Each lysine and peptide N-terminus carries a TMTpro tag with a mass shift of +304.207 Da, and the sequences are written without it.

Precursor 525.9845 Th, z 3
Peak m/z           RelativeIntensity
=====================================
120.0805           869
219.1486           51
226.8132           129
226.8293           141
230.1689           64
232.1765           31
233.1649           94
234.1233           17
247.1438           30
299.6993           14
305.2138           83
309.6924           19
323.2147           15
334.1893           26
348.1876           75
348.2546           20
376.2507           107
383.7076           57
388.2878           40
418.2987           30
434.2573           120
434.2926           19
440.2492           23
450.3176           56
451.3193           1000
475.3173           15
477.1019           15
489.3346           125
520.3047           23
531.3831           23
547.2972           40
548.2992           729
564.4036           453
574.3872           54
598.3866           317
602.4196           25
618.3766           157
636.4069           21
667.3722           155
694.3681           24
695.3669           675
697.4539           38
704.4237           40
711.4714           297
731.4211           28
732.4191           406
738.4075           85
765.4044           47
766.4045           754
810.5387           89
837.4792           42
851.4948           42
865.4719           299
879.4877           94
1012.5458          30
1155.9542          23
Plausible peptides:
1. ENFAVFLK	0.99
Chemical formula: C63[13C]14H120N12[15N]4O18; Precursor error: -0.1 ppm; Explained intensity: 70%; Bonds covered: 7 of 7; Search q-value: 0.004; Observed mass: 1574.932 Da
Ions assigned:
mz,ion
451.3193,y(1)
120.0805,imm. F
766.4045,b(4)
548.2992,b(2)
695.3669,b(3)
564.4036,y(2)
865.4719,b(5)
711.4714,y(3)
667.3722,a(3)
434.2573,b(1)
810.5387,y(4)
738.4075,a(4)
305.2138,tag ion
219.1486,int VF-CO
837.4792,a(5)
247.1438,int VF
1012.5458,b(6)
520.3047,precursor-NH3³⁺
434.2926,y(1)-NH3

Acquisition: Proteins were subjected to digestion with trypsin. The measurements were made on Orbitrap Fusion Lumos.